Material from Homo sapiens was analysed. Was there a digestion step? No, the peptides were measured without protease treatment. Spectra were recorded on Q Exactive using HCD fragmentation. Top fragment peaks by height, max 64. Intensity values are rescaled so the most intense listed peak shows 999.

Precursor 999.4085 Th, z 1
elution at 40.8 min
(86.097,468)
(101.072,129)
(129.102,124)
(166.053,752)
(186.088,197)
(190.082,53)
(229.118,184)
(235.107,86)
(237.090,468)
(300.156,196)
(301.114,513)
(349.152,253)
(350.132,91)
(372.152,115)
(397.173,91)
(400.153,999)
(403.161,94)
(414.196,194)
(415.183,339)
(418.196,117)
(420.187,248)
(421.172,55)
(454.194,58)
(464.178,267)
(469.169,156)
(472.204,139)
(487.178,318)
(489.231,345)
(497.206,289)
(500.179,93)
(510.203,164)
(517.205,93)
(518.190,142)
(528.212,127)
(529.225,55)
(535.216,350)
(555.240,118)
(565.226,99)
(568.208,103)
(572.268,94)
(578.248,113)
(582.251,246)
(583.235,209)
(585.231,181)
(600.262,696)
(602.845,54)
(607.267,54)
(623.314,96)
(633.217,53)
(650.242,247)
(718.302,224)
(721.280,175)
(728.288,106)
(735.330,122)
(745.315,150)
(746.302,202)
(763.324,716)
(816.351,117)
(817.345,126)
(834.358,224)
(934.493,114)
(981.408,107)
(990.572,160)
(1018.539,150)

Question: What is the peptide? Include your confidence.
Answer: ADIDGQYAM[Oxidation] (prob. 0.99)

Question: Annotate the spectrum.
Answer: immonium L/I at 86.097, immonium Q at 101.072, y1 at 166.053, int GQ at 186.088, int DI at 229.118, int YA at 235.107, y2 at 237.090, b3 at 300.156, int DGQ at 301.114, int GQY at 349.152, b4-H2O at 397.173, y3 at 400.153, int IDGQ at 414.196, b4 at 415.183, int GQYA at 420.187, b5-H2O at 454.194, int DGQY at 464.178, b5 at 472.204, y4-H2O at 510.203, y4 at 528.212, y5-NH3 at 568.208, a6 at 572.268, b6-H2O at 582.251, b6-NH3 at 583.235, y5 at 585.231, b6 at 600.262, a7 at 735.330, b7-H2O at 745.315, b7-NH3 at 746.302, b7 at 763.324, b8-H2O at 816.351, b8 at 834.358

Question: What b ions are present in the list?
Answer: b3, b4, b5, b6, b7 and b8.

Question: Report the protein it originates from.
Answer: Catenin beta-1 (CTNNB1, P35222), residues 80 to 88.

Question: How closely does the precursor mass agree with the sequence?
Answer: A theoretical m/z of 999.4088 puts the error at -0.3 ppm.